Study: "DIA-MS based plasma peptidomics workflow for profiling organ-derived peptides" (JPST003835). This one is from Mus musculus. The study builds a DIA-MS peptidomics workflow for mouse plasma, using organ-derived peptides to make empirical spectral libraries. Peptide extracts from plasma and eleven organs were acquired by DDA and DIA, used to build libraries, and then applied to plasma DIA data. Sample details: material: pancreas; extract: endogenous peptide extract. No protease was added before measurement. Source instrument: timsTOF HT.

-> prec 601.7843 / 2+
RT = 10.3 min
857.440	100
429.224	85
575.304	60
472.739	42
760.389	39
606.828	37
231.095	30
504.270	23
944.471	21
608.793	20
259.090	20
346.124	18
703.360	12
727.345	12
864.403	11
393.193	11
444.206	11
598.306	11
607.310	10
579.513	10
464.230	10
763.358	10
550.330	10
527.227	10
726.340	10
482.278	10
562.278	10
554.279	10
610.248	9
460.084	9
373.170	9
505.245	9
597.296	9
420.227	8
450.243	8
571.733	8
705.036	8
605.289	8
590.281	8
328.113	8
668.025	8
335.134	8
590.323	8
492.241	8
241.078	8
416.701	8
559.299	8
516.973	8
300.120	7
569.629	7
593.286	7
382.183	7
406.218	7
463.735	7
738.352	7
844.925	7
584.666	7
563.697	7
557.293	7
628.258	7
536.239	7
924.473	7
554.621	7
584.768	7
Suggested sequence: EESPGQAKDEL (99%)
Molecular formula: C49H79N13O22 | Explained intensity: 57% | Backbone bonds with an ion: 7 of 10 | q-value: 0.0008 | Taxon: Mus musculus | Measured neutral mass: 1201.554 Da | Order taken from the database: K8-E10
What each peak is: 504.270: y(4), 575.304: y(5), 703.360: y(6), 760.389: y(7), 857.440: y(8), 429.224: y(8)^2, 944.471: y(9), 472.739: y(9)^2, 259.090: b(2), 346.124: b(3), 628.258: b(6), 536.239: b(10)^2, 557.293: y(5)-H2O, 463.735: y(9)-H2O^2, 464.230: y(9)-NH3^2, 241.078: b(2)-H2O, 328.113: b(3)-H2O, 610.248: b(6)-H2O, 527.227: b(10)-H2O^2, 231.095: a(2), 373.170: int. KDE, 597.296: int. PGQAKD